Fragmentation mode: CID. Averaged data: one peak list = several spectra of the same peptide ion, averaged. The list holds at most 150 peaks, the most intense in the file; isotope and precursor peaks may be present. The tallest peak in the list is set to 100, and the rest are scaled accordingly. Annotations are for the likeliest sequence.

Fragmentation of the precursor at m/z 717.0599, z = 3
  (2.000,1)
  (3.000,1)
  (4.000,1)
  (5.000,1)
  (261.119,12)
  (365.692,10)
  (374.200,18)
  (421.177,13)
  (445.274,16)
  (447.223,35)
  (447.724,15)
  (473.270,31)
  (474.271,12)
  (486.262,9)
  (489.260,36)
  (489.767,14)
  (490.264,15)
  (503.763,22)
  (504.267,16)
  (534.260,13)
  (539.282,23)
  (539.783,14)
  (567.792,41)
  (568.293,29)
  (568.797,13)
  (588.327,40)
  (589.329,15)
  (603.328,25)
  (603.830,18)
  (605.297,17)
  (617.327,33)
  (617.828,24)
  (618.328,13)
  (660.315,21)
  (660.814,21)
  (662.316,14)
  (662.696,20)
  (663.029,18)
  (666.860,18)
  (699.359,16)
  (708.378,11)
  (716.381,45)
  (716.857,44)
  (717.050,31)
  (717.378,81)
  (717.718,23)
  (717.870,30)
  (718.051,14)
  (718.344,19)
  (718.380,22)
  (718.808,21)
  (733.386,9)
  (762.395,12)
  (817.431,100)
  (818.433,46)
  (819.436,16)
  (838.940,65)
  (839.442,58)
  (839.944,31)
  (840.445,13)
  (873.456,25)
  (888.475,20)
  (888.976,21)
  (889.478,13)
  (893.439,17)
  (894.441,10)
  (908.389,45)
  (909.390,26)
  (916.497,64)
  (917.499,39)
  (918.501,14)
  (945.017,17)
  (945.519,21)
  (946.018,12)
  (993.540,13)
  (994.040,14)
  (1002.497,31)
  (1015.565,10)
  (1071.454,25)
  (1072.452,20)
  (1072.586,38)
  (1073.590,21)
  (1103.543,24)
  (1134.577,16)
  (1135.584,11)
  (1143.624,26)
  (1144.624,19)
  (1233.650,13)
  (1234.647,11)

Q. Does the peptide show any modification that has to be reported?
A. Nope.

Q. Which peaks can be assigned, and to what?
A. 489.260: y5, 588.327: y6 +V, 817.431: y8 +TQ, 916.497: y9 +V, 1015.565: y10 +V, 1072.586: y11 +G, 1143.624: y12 +A, 838.940: y17++, 888.475: y18++ +V, 945.017: y19++ +L, 993.540: y20++ +P, 662.696: y20+++, 261.119: b2 +YP, 374.200: b3 +L, 473.270: b4 +V, 893.439: b8, 447.223: b8++, 503.763: b9++ +I, 539.282: b10++ +A, 1134.577: b11 +G, 567.792: b11++, 1233.650: b12 +V, 617.327: b12++, 666.860: b13++ +V, 699.359: y7-NH3, 708.378: b14-H2O++, 445.274: a4, 717.050: precursor+++, 421.177: PGHE internal, 534.260: PGHEI internal, 605.297: PGHEIA internal, 447.724: b8++ M+1, 474.271: b4 M+1, 490.264: y5 M+1, 504.267: b9++ M+1, 539.783: b10++ M+1, 568.293: b11++ M+1, 568.797: b11++ M+2, 589.329: y6 M+1, 617.828: b12++ M+1, 618.328: b12++ M+2, 663.029: y20+++ M+1, 818.433: y8 M+1, 819.436: y8 M+2, 839.442: y17++ M+1, 839.944: y17++ M+2, 840.445: y17++ M+3, 888.976: y18++ M+1, 889.478: y18++ M+2, 894.441: b8 M+1, 917.499: y9 M+1, 918.501: y9 M+2, 945.519: y19++ M+1, 946.018: y19++ M+2, 994.040: y20++ M+1, 1073.590: y11 M+1, 1135.584: b11 M+1, 1144.624: y12 M+1, 1234.647: b12 M+1

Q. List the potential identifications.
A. YPLVPGHEIAGVVTQVGADVK (99%)